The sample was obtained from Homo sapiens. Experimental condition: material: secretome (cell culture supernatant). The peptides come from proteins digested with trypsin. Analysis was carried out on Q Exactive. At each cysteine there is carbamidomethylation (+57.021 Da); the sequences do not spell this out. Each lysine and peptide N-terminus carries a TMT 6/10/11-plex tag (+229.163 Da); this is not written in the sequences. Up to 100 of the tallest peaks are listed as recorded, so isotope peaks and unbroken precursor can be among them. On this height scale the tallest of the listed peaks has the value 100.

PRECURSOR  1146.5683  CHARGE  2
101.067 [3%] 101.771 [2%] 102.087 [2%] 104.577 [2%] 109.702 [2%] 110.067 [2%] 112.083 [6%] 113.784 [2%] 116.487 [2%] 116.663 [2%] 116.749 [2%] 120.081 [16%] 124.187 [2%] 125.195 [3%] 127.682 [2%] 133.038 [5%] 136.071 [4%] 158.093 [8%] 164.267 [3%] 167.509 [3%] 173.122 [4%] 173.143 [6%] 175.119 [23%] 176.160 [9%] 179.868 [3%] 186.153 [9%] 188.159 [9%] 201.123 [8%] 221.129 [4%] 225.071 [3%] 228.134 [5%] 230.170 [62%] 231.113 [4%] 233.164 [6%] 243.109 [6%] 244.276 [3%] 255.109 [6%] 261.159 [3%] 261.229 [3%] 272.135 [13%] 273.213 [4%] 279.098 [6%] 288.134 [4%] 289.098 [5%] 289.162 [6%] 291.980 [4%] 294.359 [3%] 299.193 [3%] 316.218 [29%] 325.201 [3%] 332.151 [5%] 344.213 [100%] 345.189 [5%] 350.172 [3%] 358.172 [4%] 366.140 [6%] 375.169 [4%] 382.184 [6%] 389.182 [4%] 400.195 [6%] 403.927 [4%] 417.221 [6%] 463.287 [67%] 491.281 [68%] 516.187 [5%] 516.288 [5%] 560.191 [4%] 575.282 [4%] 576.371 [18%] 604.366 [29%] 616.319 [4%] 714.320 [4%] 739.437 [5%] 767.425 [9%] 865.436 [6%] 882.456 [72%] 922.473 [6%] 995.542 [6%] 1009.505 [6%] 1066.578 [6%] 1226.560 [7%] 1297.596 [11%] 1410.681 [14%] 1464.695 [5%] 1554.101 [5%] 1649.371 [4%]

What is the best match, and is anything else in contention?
{"NFLYDIAGCSGTFTVQNR": "firm, 99%"}

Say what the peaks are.
immonium F = 120.08; y1-17 = 158.09; y1 = 175.12; int TV = 201.12; int VQ = 228.13; cleaved tag = 230.17; int FL-28 = 233.16; int QN = 243.11; int FL = 261.16; y2-17 = 272.14; int YD = 279.10; int AGC = 289.10; y2 = 289.16; a1 = 316.22; b1 = 344.21; int TFT = 350.17; y3-17 = 400.20; y3 = 417.22; a2 = 463.29; b2 = 491.28; y4 = 516.29; a3 = 576.37; b3 = 604.37; a4 = 739.44; b4 = 767.43; b5 = 882.46; y8 = 922.47; b6 = 995.54; y9 = 1009.51; b7 = 1066.58; y11 = 1226.56; y12 = 1297.60; y13 = 1410.68

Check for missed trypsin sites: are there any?
None were missed.

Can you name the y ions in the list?
y1, y2, y3, y4, y8, y9, y11, y12 and y13.

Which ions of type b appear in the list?
b1, b2, b3, b4, b5, b6 and b7.